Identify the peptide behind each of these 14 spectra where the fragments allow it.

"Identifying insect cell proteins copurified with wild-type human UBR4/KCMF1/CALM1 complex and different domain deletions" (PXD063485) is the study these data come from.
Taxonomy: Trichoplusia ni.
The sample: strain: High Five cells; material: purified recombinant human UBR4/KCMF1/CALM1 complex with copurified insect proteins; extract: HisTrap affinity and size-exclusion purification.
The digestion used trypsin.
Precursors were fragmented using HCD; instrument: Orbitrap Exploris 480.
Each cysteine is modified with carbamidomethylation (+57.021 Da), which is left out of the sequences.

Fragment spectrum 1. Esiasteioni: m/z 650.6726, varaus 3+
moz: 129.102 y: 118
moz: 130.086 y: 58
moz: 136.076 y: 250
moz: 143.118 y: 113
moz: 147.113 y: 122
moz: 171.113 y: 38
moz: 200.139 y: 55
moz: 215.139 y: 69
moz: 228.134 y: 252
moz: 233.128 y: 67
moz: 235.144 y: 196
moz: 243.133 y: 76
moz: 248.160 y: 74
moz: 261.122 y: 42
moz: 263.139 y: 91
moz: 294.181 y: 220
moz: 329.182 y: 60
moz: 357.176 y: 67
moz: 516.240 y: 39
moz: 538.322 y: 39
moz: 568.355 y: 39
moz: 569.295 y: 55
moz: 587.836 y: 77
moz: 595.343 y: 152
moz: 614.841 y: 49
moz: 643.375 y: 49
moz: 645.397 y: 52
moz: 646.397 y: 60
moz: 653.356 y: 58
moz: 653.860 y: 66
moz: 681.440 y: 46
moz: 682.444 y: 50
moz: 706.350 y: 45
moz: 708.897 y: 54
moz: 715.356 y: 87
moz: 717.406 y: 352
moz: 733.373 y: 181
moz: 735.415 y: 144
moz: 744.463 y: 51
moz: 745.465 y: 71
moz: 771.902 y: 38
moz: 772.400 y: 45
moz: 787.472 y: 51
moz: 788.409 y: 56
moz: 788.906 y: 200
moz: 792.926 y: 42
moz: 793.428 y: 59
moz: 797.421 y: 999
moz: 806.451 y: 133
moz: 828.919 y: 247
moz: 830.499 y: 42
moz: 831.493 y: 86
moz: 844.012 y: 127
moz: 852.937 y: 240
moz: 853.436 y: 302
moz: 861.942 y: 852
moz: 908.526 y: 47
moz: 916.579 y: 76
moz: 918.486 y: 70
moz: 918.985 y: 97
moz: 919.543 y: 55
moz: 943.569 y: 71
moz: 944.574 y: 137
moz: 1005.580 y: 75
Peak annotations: none made
Best candidate: none found

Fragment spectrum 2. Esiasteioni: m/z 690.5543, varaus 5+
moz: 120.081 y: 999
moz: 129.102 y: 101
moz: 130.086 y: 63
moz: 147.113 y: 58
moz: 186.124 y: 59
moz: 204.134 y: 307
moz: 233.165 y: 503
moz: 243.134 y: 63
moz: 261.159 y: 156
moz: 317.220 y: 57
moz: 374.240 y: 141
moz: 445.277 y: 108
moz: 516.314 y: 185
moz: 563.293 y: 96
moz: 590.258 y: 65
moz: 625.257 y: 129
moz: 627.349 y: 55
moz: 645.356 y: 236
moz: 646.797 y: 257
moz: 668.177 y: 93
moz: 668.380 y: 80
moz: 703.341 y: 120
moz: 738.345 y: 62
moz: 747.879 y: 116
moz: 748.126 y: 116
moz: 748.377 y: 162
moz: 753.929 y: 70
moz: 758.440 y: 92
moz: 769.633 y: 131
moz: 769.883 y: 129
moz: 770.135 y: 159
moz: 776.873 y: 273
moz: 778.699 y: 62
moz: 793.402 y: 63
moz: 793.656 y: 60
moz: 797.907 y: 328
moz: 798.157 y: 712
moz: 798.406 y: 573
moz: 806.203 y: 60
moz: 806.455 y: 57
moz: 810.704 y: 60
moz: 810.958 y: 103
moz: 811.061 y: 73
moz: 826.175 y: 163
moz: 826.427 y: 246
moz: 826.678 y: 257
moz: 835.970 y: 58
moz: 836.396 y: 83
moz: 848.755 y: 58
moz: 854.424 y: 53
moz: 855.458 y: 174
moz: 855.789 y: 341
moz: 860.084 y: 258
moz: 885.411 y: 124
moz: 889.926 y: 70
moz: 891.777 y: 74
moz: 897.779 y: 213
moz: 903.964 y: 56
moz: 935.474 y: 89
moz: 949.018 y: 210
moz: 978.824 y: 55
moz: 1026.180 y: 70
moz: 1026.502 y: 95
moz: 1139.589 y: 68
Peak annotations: none made
Best candidate: unknown

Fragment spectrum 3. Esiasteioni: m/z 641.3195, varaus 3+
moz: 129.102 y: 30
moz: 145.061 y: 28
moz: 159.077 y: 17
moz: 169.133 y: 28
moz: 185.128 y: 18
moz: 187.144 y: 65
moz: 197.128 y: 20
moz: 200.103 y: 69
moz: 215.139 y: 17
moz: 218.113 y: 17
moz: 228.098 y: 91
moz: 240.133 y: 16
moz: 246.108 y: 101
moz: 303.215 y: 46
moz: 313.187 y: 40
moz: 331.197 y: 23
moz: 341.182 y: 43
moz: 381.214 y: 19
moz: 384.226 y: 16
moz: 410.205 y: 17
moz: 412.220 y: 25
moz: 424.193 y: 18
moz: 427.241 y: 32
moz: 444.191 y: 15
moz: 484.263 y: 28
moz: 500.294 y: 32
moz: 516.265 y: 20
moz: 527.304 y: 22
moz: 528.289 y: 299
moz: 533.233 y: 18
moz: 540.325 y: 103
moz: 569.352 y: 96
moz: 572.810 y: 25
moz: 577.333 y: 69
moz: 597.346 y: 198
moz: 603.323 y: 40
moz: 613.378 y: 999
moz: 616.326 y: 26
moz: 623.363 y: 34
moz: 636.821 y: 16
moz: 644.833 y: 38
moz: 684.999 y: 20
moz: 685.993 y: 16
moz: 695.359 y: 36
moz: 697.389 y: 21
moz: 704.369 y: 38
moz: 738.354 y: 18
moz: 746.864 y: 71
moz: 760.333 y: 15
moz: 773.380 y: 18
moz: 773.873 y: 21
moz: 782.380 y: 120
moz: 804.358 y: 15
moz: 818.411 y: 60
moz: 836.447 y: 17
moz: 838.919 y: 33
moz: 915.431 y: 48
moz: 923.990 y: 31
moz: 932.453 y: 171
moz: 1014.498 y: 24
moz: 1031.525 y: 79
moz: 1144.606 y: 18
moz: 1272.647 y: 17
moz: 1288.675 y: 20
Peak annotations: none made
Best candidate: unidentified

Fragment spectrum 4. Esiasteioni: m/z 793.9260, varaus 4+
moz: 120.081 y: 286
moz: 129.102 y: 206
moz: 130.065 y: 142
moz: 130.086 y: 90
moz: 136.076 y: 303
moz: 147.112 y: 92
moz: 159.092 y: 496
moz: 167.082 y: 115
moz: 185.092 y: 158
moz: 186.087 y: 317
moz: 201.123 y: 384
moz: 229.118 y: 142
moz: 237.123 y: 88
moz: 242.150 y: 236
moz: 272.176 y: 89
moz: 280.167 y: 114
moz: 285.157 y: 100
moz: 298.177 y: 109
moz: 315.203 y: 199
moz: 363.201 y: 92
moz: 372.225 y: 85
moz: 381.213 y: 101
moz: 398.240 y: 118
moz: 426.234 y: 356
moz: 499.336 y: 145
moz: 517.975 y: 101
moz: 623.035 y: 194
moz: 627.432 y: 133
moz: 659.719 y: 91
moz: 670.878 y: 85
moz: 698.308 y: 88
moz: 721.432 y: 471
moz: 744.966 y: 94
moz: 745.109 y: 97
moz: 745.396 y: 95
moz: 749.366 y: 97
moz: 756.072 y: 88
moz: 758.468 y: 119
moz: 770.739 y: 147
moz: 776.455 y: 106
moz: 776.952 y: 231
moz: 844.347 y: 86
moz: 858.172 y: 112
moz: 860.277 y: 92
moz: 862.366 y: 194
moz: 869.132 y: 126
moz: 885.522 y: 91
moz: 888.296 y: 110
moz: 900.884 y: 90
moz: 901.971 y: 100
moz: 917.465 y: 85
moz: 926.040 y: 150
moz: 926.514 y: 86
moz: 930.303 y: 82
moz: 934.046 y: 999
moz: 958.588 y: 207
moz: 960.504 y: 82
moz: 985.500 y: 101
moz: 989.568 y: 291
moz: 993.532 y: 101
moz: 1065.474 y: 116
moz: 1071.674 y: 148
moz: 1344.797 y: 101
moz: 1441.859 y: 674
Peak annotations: none made
Best candidate: no reliable match

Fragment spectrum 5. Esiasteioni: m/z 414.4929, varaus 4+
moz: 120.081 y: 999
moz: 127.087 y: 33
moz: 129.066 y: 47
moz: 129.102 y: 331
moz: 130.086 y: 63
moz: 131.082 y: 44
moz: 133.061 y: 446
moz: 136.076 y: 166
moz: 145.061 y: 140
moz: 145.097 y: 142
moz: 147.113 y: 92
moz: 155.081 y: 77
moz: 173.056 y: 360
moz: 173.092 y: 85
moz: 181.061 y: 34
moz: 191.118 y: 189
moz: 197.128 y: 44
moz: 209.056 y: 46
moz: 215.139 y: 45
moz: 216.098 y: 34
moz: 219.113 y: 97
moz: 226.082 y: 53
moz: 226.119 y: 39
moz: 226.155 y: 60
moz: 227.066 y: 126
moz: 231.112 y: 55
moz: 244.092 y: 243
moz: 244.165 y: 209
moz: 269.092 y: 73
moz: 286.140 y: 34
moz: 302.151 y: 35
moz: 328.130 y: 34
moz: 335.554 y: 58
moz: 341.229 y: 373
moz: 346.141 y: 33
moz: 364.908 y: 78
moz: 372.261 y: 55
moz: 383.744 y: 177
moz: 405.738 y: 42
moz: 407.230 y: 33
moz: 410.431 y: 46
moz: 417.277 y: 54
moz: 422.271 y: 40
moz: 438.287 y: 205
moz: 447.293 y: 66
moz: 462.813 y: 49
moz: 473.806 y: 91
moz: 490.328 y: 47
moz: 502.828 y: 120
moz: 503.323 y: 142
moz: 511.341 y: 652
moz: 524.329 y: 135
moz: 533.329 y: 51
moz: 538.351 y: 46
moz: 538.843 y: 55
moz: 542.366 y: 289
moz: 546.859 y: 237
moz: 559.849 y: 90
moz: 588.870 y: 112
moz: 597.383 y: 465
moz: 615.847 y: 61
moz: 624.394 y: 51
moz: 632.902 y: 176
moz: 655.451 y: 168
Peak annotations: 147.113 y1 +K, 462.813 y7++, 511.341 y8++ +P, 341.229 y8+++, 546.859 y9++ +A, 364.908 y9+++, 597.383 y10++ +T, 632.902 y11++ +A, 422.271 y11+++, 244.092 b2 +DQ, 129.102 y1-H2O, 130.086 y1-NH3, 502.828 y8-NH3++, 538.351 y9-NH3++, 588.870 y10-NH3++, 624.394 y11-NH3++, 226.082 b2-H2O, 227.066 b2-NH3, 216.098 a2, 145.097 AT-CO internal, 155.081 AT-H2O internal, 173.092 AT internal, 191.118 FA-CO internal, 197.128 PV internal, 219.113 FA internal, 120.081 F immonium
Best candidate: DQFATAPVIPRRRK
Estimated probability: 98%
PTMs: none; Mass error: -0.1 ppm; Share of listed intensity explained: 57%; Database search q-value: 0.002

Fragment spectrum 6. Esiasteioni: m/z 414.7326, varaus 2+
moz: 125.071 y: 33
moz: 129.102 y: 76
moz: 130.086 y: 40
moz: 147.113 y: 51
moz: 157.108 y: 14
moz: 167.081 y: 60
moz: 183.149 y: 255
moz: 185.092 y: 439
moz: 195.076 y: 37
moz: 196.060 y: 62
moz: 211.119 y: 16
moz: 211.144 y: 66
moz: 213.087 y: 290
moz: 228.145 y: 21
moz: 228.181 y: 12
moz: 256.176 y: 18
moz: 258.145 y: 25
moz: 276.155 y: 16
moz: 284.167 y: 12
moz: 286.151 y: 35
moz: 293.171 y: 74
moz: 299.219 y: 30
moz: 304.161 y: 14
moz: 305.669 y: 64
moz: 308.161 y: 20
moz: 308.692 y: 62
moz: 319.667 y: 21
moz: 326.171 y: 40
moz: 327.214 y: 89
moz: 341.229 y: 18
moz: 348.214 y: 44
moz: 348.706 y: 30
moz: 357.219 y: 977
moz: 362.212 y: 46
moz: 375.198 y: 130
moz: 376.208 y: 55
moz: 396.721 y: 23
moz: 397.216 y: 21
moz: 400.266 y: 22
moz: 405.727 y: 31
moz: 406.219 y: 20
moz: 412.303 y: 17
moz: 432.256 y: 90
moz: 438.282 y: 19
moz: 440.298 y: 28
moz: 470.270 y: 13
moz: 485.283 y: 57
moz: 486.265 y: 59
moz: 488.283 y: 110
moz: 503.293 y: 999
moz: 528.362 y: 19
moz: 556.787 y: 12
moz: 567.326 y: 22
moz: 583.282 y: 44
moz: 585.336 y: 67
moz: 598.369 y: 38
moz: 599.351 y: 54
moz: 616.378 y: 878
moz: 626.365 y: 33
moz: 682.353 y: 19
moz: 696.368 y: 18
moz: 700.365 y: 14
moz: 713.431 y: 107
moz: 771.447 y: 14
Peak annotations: 147.113 y1 +K, 276.155 y2 +E, 432.256 y3 +R, 503.293 y4 +A, 616.378 y5 +I, 308.692 y5++, 713.431 y6 +P, 357.219 y6++, 213.087 b2 +DP, 326.171 b3 +I, 682.353 b6 +ARE, 129.102 y1-H2O, 130.086 y1-NH3, 258.145 y2-H2O, 485.283 y4-H2O, 486.265 y4-NH3, 598.369 y5-H2O, 599.351 y5-NH3, 348.214 y6-H2O++, 348.706 y6-NH3++, 195.076 b2-H2O, 308.161 b3-H2O, 185.092 a2, 405.727 precursor-H2O++, 406.219 precursor-NH3++, 183.149 PI-CO internal, 211.144 PI internal, 228.145 AR internal, 286.151 RE internal, 341.229 IAR internal, 438.282 PIAR internal, 470.270 IARE internal, 567.326 PIARE internal
Best candidate: DPIAREK
Estimated probability: 95%
PTMs: none; Mass error: +0.6 ppm; Share of listed intensity explained: 81%; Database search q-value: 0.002

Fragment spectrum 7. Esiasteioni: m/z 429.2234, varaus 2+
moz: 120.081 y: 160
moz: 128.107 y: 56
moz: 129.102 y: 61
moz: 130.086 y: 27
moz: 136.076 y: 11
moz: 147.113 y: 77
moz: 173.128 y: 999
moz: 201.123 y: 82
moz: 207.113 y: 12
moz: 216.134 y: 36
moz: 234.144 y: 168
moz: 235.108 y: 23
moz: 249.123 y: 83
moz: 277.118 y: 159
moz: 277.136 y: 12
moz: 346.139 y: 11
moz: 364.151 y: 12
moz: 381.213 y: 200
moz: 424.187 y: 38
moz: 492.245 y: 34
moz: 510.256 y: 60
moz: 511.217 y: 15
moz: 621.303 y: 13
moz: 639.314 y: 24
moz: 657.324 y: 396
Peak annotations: 147.113 y1 +K, 234.144 y2 +S, 381.213 y3 +F, 510.256 y4 +E, 657.324 y5 +F, 201.123 b2 +SI, 129.102 y1-H2O, 130.086 y1-NH3, 216.134 y2-H2O, 492.245 y4-H2O, 639.314 y5-H2O, 173.128 a2, 207.113 FS-CO internal, 235.108 FS internal, 249.123 FE-CO internal, 277.118 FE internal, 346.139 EFS-H2O internal, 364.151 EFS internal, 424.187 FEF internal, 511.217 FEFS internal, 120.081 F immonium
Best candidate: SIFEFSK
Estimated probability: 95%
PTMs: none; Mass error: -1.0 ppm; Share of listed intensity explained: 97%; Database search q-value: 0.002

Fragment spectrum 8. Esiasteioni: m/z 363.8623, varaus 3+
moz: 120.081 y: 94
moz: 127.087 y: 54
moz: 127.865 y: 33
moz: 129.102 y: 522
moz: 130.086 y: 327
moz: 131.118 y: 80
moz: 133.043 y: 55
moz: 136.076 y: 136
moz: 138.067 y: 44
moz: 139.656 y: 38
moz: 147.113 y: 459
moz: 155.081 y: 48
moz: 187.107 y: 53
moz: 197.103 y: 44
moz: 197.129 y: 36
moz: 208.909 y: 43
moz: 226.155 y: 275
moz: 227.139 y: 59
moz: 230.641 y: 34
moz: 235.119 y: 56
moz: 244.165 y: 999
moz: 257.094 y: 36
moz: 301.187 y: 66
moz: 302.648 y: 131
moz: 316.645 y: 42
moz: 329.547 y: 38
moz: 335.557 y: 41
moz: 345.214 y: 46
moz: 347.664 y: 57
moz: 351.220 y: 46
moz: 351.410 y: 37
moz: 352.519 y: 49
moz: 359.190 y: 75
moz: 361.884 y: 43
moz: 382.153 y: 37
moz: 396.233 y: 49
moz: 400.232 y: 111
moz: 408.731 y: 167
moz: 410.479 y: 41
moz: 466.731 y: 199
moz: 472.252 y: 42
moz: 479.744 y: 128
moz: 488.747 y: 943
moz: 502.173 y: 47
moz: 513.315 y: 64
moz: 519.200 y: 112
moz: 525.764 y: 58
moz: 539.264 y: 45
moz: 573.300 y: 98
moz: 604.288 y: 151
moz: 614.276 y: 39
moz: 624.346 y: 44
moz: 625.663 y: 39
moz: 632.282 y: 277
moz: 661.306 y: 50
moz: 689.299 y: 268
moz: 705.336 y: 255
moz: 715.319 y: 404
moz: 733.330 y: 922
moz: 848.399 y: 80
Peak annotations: 147.113 y1 +K, 244.165 y2 +P, 345.214 y3 +T, 351.220 y6++ +RSI, 408.731 y7++ +D, 488.747 y8++ +C, 632.282 b5, 316.645 b5++, 129.102 y1-H2O, 130.086 y1-NH3, 226.155 y2-H2O, 227.139 y2-NH3, 479.744 y8-H2O++, 614.276 b5-H2O, 604.288 a5, 472.252 DRSI internal, 519.200 CDRS internal, 133.043 C(cam) immonium
Best candidate: ICDRSITPK
Estimated probability: 99%
PTMs: only the fixed ones; Mass error: +0.2 ppm; Share of listed intensity explained: 53%; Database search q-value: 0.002

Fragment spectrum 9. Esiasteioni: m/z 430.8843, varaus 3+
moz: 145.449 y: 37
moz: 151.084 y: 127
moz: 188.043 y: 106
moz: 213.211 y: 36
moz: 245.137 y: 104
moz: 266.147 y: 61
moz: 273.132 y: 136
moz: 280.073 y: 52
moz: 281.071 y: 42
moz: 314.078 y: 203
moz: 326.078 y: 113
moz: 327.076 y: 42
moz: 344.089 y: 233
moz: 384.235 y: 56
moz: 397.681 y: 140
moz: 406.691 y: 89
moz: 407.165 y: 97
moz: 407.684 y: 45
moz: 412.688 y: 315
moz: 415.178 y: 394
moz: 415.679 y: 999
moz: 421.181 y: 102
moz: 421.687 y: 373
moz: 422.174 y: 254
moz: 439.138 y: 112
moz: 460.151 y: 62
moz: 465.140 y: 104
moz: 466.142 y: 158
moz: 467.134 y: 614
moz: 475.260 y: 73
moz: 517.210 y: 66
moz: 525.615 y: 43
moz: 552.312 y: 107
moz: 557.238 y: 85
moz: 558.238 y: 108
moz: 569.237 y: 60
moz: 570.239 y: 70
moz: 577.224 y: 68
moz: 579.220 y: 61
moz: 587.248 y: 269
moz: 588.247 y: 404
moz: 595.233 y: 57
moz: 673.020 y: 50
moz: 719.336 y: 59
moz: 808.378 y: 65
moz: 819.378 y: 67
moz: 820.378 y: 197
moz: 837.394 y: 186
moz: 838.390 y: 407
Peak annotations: 475.260 y4, 719.336 y6 +ED, 820.378 y7 +T, 384.235 b3 +RQV
Best candidate: RQVSTEDGDRK
Estimated probability: 60%
Also possible: none of these 40%

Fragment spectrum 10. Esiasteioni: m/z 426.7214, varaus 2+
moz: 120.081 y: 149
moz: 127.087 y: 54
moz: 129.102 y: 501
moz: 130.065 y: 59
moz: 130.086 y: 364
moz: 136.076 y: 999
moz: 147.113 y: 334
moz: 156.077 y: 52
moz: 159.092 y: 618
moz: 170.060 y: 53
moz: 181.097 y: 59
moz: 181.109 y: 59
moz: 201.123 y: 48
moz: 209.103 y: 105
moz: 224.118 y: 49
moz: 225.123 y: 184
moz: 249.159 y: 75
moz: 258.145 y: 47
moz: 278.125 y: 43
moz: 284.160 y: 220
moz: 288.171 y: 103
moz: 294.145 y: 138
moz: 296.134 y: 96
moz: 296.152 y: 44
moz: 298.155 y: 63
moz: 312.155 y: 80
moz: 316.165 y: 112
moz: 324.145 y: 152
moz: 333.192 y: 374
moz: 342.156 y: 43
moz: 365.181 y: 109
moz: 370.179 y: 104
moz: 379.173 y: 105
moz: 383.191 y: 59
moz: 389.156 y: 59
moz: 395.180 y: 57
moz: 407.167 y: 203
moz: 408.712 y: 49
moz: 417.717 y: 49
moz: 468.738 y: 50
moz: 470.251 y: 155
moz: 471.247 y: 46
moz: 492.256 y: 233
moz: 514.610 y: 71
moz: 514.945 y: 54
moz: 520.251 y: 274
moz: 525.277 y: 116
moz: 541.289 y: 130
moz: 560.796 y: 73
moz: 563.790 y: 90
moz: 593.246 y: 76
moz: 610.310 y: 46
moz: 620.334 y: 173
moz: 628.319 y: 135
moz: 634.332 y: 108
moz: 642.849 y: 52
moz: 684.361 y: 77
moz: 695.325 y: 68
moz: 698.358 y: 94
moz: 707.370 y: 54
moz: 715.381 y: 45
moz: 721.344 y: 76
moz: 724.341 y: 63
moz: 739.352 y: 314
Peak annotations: none made
Best candidate: unidentified

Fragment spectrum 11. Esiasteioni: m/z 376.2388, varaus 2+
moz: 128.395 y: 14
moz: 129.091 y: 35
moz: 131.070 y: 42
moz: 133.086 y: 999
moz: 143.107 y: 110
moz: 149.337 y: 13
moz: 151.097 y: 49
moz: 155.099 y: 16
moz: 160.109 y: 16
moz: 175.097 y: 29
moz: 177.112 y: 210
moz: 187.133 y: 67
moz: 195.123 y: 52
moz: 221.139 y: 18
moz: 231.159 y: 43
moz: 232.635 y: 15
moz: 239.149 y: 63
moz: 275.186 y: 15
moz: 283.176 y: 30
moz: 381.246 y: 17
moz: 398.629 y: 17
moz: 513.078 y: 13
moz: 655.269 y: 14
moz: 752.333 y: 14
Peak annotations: none made
Best candidate: no peptide assigned

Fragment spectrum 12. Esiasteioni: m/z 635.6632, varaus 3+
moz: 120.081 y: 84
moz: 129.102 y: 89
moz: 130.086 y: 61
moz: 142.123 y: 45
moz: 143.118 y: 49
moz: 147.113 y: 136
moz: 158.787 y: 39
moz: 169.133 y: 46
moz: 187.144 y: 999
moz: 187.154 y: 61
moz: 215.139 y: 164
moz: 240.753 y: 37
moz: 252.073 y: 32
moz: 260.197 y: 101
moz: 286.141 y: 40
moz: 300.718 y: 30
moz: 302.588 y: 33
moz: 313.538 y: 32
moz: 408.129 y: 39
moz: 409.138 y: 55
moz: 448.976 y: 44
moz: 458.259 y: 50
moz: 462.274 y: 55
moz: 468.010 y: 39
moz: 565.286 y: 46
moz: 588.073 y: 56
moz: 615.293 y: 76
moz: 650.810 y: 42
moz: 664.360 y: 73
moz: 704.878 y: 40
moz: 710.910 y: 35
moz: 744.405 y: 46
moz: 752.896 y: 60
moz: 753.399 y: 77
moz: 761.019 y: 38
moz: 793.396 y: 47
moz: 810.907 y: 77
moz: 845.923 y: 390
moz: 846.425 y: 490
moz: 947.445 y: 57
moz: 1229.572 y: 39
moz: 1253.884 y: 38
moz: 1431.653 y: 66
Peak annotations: 147.113 y1 +K, 260.197 y2 +L, 462.274 y4 +AM, 744.405 y7 +GPQ, 752.896 y13++, 845.923 y15++ +AD, 215.139 b2 +TI, 129.102 y1-H2O, 130.086 y1-NH3, 187.144 a2, 286.141 ADV internal, 753.399 y13++ M+1, 846.425 y15++ M+1
Best candidate: TIADVIRTCMGPQAMLK
Estimated probability: 90%
PTMs: only the fixed ones; Mass error: -0.2 ppm; Share of listed intensity explained: 65%; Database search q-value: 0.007

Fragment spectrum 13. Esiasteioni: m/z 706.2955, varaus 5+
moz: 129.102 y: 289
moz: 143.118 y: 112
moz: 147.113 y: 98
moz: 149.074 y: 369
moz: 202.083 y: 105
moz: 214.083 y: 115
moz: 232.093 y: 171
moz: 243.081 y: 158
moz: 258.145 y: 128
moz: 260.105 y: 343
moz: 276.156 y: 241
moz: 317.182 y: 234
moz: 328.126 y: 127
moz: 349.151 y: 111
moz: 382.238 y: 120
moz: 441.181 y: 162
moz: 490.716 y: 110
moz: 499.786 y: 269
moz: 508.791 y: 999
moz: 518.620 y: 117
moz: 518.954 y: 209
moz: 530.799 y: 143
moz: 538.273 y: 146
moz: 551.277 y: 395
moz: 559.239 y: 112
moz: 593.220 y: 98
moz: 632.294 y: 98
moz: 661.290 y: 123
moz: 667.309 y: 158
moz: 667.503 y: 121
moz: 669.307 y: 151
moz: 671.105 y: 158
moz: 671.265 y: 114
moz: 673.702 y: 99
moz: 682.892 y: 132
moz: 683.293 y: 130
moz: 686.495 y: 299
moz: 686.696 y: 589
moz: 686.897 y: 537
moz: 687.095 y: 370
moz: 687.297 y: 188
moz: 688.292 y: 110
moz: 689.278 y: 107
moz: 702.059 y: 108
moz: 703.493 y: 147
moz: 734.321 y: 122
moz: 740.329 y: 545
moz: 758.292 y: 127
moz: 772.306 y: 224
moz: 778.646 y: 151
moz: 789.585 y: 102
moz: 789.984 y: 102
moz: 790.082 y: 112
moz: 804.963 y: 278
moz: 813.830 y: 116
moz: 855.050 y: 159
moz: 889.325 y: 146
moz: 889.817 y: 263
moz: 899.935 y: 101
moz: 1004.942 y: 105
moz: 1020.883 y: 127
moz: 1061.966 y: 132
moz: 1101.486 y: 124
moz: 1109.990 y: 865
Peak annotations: none made
Best candidate: no reliable match

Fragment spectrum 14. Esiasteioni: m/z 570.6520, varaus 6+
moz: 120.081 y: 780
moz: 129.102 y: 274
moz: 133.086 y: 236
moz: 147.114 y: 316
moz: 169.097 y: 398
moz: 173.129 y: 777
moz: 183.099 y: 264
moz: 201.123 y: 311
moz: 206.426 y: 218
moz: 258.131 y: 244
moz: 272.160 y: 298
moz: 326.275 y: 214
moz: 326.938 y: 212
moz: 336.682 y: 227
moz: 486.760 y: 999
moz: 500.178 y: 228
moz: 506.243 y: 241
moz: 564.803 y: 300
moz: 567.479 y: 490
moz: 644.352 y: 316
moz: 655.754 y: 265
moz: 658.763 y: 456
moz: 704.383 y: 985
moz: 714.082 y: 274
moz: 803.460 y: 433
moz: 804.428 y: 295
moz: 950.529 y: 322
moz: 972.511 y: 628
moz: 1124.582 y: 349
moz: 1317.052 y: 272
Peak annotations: none made
Best candidate: not identified